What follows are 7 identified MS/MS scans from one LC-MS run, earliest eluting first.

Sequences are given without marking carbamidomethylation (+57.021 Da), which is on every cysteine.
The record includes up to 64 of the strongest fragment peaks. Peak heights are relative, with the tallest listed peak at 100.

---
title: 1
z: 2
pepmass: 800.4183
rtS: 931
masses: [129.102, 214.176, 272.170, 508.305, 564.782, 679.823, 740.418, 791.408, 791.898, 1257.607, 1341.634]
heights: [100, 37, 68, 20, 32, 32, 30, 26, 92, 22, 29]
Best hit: KLTEMQESGAPRPR, very likely, 90%
Ions assigned: y2+ = 272.17, y4-NH3+ = 508.31, y10++ = 564.78, y12++ = 679.82, y7+ = 740.42, precursor-H2O++ = 791.41, precursor-NH3++ = 791.90, y11+ = 1257.61, y12-NH3+ = 1341.63

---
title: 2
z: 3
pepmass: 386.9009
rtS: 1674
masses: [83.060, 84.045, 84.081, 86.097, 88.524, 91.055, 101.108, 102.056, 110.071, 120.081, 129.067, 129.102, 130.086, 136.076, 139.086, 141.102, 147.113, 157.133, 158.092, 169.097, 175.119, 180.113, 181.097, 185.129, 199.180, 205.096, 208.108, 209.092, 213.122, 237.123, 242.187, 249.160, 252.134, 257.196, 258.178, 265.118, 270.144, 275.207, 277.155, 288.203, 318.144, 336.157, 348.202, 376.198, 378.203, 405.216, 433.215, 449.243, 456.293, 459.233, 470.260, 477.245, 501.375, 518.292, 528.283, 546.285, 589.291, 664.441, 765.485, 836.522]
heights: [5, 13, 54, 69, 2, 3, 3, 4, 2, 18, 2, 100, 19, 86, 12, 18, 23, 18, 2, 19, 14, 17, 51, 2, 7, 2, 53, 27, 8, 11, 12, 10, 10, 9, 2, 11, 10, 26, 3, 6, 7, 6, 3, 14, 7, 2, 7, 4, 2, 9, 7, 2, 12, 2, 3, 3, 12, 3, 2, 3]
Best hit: QPPATYLIKK, near certain, 99%
Ions assigned: immonium Q-NH3 = 84.05, immonium K-NH3 = 84.08, immonium L/I = 86.10, immonium K = 101.11, y1-H2O+ = 129.10, y1-NH3+ = 130.09, immonium Y = 136.08, y1+ = 147.11, b2-H2O+ = 208.11, b2-NH3+ = 209.09, int PAT-H2O = 252.13, y2-H2O+ = 257.20, y2-NH3+ = 258.18, int PAT = 270.14, y2+ = 275.21, int ATY-H2O = 318.14, int ATY = 336.16, b4-H2O+ = 376.20, int TYL = 378.20, b5-H2O+ = 477.25, y4+ = 501.38, y5+ = 664.44, y6+ = 765.49, y7+ = 836.52

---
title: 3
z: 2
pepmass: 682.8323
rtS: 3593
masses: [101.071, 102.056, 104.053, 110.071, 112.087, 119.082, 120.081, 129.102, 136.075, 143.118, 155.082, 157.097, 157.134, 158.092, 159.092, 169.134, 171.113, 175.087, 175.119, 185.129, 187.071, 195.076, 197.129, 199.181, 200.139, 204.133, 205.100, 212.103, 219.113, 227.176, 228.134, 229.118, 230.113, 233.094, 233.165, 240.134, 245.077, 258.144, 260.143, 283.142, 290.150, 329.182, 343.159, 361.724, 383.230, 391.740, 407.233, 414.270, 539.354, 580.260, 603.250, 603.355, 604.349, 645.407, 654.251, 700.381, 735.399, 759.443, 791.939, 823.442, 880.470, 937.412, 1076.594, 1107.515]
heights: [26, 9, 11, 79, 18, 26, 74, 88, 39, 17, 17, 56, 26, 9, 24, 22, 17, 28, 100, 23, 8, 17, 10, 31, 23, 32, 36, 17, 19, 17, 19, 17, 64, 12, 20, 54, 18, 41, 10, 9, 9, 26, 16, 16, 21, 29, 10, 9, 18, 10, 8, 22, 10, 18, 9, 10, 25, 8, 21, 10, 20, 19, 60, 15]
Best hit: GSIAVEDINMMKG, very likely, 90%
Ions assigned: immonium E = 102.06, immonium M = 104.05, y2+ = 204.13, b3-H2O+ = 240.13, b3+ = 258.14, b4+ = 329.18, y5+ = 580.26, y8+ = 937.41, y10+ = 1107.52

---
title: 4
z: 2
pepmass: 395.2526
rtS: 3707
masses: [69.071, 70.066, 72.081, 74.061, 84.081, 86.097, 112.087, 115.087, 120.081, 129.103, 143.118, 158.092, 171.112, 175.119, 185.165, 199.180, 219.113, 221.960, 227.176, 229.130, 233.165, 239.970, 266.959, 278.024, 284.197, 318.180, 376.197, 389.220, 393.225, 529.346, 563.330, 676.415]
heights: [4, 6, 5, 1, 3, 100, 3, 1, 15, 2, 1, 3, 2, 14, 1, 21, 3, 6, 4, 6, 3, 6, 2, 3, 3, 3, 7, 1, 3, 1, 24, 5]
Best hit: ILGIFAR, near certain, 98%
Ions assigned: immonium L/I = 86.10, immonium R-NH3 = 112.09, immonium F = 120.08, int LG-CO = 143.12, y1-NH3+ = 158.09, int LG = 171.11, y1+ = 175.12, a2+ = 199.18, int FA = 219.11, b2+ = 227.18, y2-NH3+ = 229.13, b3+ = 284.20, int GIF = 318.18, y3-NH3+ = 376.20, int GIFA = 389.22, y3+ = 393.23, y5+ = 563.33, y6+ = 676.42

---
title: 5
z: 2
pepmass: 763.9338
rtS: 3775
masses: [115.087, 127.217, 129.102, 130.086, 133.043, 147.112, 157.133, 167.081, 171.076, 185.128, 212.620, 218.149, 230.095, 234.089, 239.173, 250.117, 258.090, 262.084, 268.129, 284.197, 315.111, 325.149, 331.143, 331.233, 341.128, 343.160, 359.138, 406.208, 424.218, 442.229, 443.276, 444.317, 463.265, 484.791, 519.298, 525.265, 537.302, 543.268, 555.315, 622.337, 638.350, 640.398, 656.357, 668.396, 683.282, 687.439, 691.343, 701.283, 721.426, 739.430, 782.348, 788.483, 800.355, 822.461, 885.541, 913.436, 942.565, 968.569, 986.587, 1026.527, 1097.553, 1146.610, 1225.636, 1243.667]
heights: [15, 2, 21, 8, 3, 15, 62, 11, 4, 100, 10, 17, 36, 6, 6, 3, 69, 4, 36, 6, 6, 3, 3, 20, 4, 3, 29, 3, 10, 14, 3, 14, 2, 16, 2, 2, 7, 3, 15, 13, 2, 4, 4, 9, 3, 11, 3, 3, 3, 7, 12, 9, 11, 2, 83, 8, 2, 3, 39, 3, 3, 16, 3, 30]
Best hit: ALVPCTPTGSVILAK, near certain, 99%
Ions assigned: y1-H2O+ = 129.10, y1-NH3+ = 130.09, immonium C(cam) = 133.04, y1+ = 147.11, a2+ = 157.13, b2+ = 185.13, y2+ = 218.15, int PC-CO = 230.10, int CT-CO = 234.09, int PC = 258.09, int CT = 262.08, b3+ = 284.20, y3+ = 331.23, int PCT-H2O = 341.13, int PTGS = 343.16, int PCT = 359.14, int PTGSV = 442.23, y9++ = 443.28, y4+ = 444.32, y10-H2O++ = 484.79, int PTGSVI = 555.32, y12++ = 622.34, y7+ = 687.44, y8+ = 788.48, y9+ = 885.54, y10-H2O+ = 968.57, y10+ = 986.59, y11+ = 1146.61, y12+ = 1243.67

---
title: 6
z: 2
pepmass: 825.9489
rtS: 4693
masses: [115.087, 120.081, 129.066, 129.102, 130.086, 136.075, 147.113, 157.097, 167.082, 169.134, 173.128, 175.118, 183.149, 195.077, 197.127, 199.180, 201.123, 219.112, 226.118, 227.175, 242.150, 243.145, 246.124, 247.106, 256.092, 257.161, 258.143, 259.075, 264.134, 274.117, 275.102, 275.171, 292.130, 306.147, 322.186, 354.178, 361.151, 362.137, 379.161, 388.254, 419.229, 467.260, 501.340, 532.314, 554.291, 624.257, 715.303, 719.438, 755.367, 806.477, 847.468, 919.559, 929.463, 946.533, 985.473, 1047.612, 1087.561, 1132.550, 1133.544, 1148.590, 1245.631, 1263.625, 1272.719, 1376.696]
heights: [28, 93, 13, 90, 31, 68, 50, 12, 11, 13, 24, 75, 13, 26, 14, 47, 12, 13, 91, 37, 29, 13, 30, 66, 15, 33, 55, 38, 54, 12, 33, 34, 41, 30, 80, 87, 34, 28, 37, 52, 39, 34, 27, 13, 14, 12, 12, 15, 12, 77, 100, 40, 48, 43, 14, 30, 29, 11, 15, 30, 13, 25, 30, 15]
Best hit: QYSPQQISAFILQK, near certain, 99%
Ions assigned: immonium F = 120.08, y1-H2O+ = 129.10, y1-NH3+ = 130.09, immonium Y = 136.08, y1+ = 147.11, int IS-CO = 173.13, int IL-CO = 199.18, int IS = 201.12, int AF = 219.11, int PQ = 226.12, int IL = 227.18, int QI = 242.15, y2-H2O+ = 257.16, y2-NH3+ = 258.14, a2+ = 264.13, b2-H2O+ = 274.12, b2-NH3+ = 275.10, y2+ = 275.17, b2+ = 292.13, int SAF = 306.15, int PQQ = 354.18, b3-H2O+ = 361.15, b3-NH3+ = 362.14, b3+ = 379.16, y3+ = 388.25, int ISAF = 419.23, int PQQI = 467.26, y4+ = 501.34, int PQQIS = 554.29, b6-NH3+ = 715.30, y6+ = 719.44, y7+ = 806.48, y8+ = 919.56, b9-H2O+ = 985.47, y9+ = 1047.61, b10-H2O+ = 1132.55, b10-NH3+ = 1133.54, b11-H2O+ = 1245.63, b11+ = 1263.63, y11+ = 1272.72, b12+ = 1376.70

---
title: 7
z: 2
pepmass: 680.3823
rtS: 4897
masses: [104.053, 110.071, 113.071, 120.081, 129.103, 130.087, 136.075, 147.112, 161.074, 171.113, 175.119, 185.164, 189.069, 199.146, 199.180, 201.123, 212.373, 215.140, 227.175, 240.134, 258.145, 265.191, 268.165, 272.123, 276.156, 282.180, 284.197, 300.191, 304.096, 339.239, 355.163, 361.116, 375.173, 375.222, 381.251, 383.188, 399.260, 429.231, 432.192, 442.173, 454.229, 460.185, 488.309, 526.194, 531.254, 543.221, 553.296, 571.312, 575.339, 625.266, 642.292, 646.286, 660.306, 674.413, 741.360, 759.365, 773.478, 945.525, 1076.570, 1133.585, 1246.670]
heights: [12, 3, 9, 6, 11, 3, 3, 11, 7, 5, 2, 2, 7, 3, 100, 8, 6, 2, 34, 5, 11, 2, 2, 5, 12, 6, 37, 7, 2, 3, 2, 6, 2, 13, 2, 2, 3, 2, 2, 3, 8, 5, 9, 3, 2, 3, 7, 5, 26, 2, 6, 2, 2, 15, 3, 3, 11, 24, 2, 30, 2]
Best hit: ILGMGDVVSLVEK, near certain, 99%
Ions assigned: immonium M = 104.05, y1-H2O+ = 129.10, y1-NH3+ = 130.09, y1+ = 147.11, int GM-CO = 161.07, int LG = 171.11, int GM = 189.07, int VV = 199.15, a2+ = 199.18, int SL = 201.12, b2+ = 227.18, y2-H2O+ = 258.15, int GDV = 272.12, y2+ = 276.16, int VSL-H2O = 282.18, b3+ = 284.20, int VSL = 300.19, int MGD = 304.10, int GMGD = 361.12, y3+ = 375.22, int VVSL = 399.26, int SLVE = 429.23, y4+ = 488.31, y5+ = 575.34, y6+ = 674.41, y7+ = 773.48, y9+ = 945.53, y10+ = 1076.57, y11+ = 1133.59, y12+ = 1246.67

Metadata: The specimen is from Hyphomicrobium sp. MC8b. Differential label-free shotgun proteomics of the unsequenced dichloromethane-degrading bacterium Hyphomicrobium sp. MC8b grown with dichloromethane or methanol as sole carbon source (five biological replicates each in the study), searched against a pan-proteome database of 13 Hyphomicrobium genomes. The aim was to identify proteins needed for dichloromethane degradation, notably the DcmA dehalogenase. Experimental condition: strain: MC8b; material: cells; medium: mineral minimal medium; time: exponential phase; genome: PRJEB40967. Proteolysis was carried out with trypsin. Spectra were acquired on Q Exactive HF.